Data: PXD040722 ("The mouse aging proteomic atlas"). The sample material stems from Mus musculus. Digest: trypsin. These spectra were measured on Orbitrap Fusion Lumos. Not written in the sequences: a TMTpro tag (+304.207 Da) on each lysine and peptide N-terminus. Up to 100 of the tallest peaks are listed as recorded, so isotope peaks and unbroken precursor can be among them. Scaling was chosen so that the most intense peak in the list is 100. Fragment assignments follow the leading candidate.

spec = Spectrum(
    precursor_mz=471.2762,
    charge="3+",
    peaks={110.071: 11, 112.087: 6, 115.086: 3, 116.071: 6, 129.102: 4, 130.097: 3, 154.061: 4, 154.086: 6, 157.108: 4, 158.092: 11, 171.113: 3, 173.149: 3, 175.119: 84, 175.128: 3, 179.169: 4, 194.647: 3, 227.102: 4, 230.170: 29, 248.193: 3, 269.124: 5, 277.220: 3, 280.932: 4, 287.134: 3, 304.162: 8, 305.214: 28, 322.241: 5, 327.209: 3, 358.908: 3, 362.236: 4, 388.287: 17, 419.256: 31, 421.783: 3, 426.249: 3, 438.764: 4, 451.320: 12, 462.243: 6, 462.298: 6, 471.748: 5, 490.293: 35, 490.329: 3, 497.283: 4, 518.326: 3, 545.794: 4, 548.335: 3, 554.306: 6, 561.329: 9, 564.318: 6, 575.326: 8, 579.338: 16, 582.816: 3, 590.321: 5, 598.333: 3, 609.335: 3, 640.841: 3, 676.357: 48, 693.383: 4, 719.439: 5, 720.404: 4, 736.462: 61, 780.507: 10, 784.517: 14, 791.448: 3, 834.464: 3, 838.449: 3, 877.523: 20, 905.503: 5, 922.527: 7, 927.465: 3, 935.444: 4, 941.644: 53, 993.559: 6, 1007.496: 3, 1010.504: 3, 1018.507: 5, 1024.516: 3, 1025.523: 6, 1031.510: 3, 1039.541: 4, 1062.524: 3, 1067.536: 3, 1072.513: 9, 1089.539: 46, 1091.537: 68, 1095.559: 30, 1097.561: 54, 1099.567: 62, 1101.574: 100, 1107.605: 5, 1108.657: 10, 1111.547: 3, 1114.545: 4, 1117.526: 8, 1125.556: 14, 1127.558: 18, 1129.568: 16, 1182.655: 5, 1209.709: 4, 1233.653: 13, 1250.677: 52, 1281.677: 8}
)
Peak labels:
ion	m/z
y1	175.119
y2	304.162
y3	736.462
y4^2+	426.249
y5	922.527
y6	993.559
y6^2+	497.283
b1	419.256
b2	490.293
b3	561.329
b4	676.357
b5	1108.657
y1-H2O	157.108
y1-NH3	158.092
y2-NH3	287.134
y3-NH3	719.439
y4-NH3	834.464
y5-NH3	905.503
a2	462.298
R-NH3 immonium	112.087
cleaved tag	305.214
Peptide: NAADKER
P(correct): 99%
PTMs: only the fixed ones
Chemical formula: C47[13C]14H104N14[15N]4O19
Monoisotopic mass: 1410.8076 Da
Matched intensity: 30%
Bonds covered: 6 of 6
Order not fixed by the main ion series: none